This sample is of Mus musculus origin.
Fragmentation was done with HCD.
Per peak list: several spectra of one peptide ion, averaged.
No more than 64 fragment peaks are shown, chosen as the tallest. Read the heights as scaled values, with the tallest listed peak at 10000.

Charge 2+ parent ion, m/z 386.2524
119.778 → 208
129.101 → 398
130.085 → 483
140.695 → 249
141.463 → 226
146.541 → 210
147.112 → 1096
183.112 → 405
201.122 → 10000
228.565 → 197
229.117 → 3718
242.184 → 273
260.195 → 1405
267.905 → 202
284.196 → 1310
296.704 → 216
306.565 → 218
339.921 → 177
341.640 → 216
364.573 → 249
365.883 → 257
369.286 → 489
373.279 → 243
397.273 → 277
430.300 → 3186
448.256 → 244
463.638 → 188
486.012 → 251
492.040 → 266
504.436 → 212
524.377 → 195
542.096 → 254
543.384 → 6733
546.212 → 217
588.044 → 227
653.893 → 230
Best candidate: DLIGLLK
Confidence in the match: strong, 90%
PTMs: none | Chemical formula: C36H66N8O10 | Monoisotopic mass: 770.4902 Da | Backbone bonds with an ion: 5 of 6
Peak annotations:
* 147.11 = y1
* 260.20 = y2
* 373.28 = y3
* 430.30 = y4
* 543.38 = y5
* 229.12 = b2
* 129.10 = y1-18
* 130.09 = y1-17
* 242.18 = y2-18
* 201.12 = a2
* 284.20 = int. LIG
* 397.27 = int. LIGL